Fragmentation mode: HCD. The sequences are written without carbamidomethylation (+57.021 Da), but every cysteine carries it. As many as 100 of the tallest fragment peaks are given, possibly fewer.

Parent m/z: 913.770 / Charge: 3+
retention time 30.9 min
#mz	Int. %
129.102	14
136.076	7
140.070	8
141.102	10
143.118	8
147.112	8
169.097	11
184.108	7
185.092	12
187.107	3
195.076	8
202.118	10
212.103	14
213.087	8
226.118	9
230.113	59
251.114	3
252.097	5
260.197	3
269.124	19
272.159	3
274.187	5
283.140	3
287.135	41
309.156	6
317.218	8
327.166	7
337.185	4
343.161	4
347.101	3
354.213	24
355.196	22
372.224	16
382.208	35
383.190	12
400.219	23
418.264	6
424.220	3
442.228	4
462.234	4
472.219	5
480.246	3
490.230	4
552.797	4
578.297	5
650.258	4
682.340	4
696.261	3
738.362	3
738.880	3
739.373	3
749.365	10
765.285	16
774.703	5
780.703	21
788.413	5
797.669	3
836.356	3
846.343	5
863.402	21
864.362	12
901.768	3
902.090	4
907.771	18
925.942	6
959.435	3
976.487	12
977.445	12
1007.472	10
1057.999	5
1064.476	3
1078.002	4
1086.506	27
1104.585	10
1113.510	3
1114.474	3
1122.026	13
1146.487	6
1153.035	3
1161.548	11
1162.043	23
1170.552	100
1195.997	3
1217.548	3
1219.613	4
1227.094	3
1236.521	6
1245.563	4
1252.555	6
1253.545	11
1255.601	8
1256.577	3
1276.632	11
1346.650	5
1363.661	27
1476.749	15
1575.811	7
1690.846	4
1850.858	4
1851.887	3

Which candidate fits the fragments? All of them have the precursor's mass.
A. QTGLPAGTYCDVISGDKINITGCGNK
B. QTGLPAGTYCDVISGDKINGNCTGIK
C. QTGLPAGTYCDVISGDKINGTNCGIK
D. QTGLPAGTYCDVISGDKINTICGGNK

B. The b and y ions that match come to 27 for A, 31 for B, 29 for C and 27 for D.

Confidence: 99%
Fragment assignments:
129.102 y1-H2O
136.076 immonium Y
141.102 int PA-CO
147.112 y1
169.097 int PA
202.118 a2
212.103 b2-H2O
213.087 b2-NH3
226.118 int PAG
230.113 b2
260.197 y2
269.124 b3-H2O
272.159 int TGL
287.135 b3
317.218 y3
327.166 int PAGT
372.224 a4
382.208 b4-H2O
383.190 b4-NH3
400.219 b4
418.264 y4
480.246 b5-NH3
490.230 int PAGTY
552.797 y10++
578.297 y5
650.258 int PAGTYC
682.340 y13++
738.880 y14++
749.365 y7
788.413 y15++
863.402 y8
907.771 parent-H2O+++
925.942 y17++
976.487 y9
1007.472 y18++
1057.999 y19++
1078.002 y20-NH3++
1086.506 y20++
1104.585 y10
1113.510 y21-NH3++
1122.026 y21++
1146.487 b11-H2O
1162.043 y22-NH3++
1170.552 y22++
1219.613 y11
1227.094 y23++
1245.563 b12-H2O
1255.601 y24++
1276.632 y12
1346.650 y13-NH3
1363.661 y13
1476.749 y14
1575.811 y15
1690.846 y16
1850.858 y17